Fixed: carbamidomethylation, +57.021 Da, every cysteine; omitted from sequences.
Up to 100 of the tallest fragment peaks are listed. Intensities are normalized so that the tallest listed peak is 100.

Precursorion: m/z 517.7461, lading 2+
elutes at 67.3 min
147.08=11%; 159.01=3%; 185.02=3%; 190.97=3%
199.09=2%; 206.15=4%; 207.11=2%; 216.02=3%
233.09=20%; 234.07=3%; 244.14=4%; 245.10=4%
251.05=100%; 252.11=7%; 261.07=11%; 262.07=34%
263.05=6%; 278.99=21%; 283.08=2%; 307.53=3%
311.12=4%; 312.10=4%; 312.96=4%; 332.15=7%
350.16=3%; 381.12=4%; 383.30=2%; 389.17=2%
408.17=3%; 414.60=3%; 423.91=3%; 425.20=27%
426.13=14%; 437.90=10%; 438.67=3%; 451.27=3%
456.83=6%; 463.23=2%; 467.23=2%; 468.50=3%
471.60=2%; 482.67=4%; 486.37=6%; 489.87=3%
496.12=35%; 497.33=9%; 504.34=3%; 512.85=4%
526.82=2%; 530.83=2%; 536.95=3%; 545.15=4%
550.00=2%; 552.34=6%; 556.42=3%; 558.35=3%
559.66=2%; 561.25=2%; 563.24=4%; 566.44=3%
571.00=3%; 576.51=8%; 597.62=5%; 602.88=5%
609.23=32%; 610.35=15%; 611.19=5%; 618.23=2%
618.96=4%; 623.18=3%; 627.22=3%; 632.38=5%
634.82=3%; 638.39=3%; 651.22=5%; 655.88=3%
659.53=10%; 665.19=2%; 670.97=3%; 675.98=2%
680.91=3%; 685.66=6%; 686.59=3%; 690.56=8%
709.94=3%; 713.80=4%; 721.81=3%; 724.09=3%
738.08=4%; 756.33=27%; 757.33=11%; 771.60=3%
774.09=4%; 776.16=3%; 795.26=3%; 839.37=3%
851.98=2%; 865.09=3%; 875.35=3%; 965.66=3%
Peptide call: DYFIAYDK (99%)
Modified residues: none; Molecular formula: C50H67N9O15; Matched intensity: 50%; Cleavages seen: 6 of 7; Protein's organism: Filifactor alocis; Precursor neutral mass: 1033.478 Da
Fragment matches:
  147.08 y1
  251.05 a2
  261.07 b2-H2O
  262.07 y2
  278.99 b2
  425.20 y3
  426.13 b3
  496.12 y4
  609.23 y5
  610.35 y5 isotope
  756.33 y6
  757.33 y6 isotope

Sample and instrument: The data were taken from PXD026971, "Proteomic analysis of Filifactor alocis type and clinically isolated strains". Species of origin: Filifactor alocis. Protease: trypsin. For these measurements the instrument was Orbitrap Fusion and fragmentation was done by HCD. MS2 resolution: low (0.5 m/z tolerance).